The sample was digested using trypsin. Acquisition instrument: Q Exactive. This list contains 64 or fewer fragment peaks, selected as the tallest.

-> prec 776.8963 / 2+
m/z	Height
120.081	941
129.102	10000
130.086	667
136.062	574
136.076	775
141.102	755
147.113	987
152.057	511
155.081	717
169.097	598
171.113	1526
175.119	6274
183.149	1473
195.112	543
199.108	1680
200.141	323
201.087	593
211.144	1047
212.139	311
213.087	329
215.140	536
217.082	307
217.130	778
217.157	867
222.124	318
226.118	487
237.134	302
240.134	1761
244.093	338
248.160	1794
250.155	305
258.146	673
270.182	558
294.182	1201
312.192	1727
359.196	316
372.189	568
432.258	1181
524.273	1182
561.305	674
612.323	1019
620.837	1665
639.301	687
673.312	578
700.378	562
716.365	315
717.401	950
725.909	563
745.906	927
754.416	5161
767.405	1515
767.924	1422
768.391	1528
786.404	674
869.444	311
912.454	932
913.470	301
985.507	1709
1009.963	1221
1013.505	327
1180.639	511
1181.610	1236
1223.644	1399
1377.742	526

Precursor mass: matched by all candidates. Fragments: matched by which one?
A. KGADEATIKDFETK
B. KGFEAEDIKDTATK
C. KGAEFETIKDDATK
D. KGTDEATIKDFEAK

A

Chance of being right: 0.99
Fragment ions:
- imm(F), 120.081
- y1-H2O, 129.102
- y1-NH3, 130.086
- y1, 147.113
- b2-NH3, 169.097
- b3-NH3, 240.134
- internal GAD, 244.093
- y2, 248.160
- y3-H2O, 359.196
- b4, 372.189
- y4, 524.273
- y5, 639.301
- b7, 673.312
- y6, 767.405
- precursor-NH3(2+), 768.391
- b8, 786.404
- y10, 1181.610